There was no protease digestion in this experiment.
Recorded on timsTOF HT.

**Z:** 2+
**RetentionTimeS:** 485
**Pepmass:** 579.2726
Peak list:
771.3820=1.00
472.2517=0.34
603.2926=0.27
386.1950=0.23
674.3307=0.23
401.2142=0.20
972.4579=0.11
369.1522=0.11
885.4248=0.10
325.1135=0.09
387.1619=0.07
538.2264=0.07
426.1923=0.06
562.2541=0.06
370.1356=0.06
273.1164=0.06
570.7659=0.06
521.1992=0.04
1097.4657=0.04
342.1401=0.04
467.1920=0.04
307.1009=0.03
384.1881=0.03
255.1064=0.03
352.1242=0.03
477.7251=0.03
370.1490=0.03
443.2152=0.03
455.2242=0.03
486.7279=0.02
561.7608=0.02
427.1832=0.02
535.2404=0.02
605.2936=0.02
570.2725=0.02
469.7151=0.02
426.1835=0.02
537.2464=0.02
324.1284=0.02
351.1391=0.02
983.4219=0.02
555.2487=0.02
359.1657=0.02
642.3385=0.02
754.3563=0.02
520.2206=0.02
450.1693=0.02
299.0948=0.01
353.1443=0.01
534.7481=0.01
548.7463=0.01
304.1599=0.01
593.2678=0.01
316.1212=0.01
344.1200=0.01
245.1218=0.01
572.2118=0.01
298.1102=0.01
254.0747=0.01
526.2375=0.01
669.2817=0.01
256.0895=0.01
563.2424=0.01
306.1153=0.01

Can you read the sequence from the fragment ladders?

The precursor has m/z 579.2726 and charge 2+, which gives a neutral mass of 1156.531 Da.

y series, C-terminal end first, starting from the mass of water plus a proton (19.018):
y2 304.1599: +285.1421 = tentatively E + R, or V + W, order unknown
y3 401.2142: +97.0543 = P
y4 472.2517: +71.0375 = A
y5 603.2926: +131.0409 = M
y6 674.3307: +71.0381 = A
y7 771.3820: +97.0513 = P
y8 885.4248: +114.0428 = N
y9 972.4579: +87.0331 = S
The last y ion falls 185.08 short of MH+, which corresponds to tentatively A + N, or G + Q, order unknown

Take a proton (1.007) as the start and read the b series from the N-terminus:
b? 273.1164: +272.1091 = an unresolved gap
b? 387.1619: +114.0455 = N
b? 555.2487: +168.0868 = tentatively A + P, order unknown

These singly charged ions give only part of the sequence: [185.08 Da]SNPAMAP[285.1421 Da].

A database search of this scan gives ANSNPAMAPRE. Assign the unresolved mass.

185.08 = AN (calculated 185.080)
285.1421 = RE (calculated 285.144)
Total: 1156.530 Da calculated, 1156.531 Da from the precursor.

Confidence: 99%
Peak labels:
| m/z | ion |
|---|---|
| 245.1218 | a3+ |
| 255.1064 | b3-H2O+ |
| 256.0895 | b3-NH3+ |
| 273.1164 | b3+ |
| 304.1599 | y2+ |
| 359.1657 | a4+ |
| 369.1522 | b4-H2O+ |
| 370.1356 | b4-NH3+ |
| 384.1881 | y3-NH3+ |
| 386.1950 | y7++ |
| 387.1619 | b4+ |
| 401.2142 | y3+ |
| 443.2152 | y8++ |
| 455.2242 | y4-NH3+ |
| 467.1920 | b5-NH3+ |
| 472.2517 | y4+ |
| 477.7251 | y9-H2O++ |
| 486.7279 | y9++ |
| 534.7481 | y10-H2O++ |
| 535.2404 | y10-NH3++ |
| 537.2464 | b6-H2O+ |
| 538.2264 | b6-NH3+ |
| 555.2487 | b6+ |
| 570.2725 | precursor-H2O++ |
| 603.2926 | y5+ |
| 674.3307 | y6+ |
| 754.3563 | y7-NH3+ |
| 771.3820 | y7+ |
| 885.4248 | y8+ |
| 972.4579 | y9+ |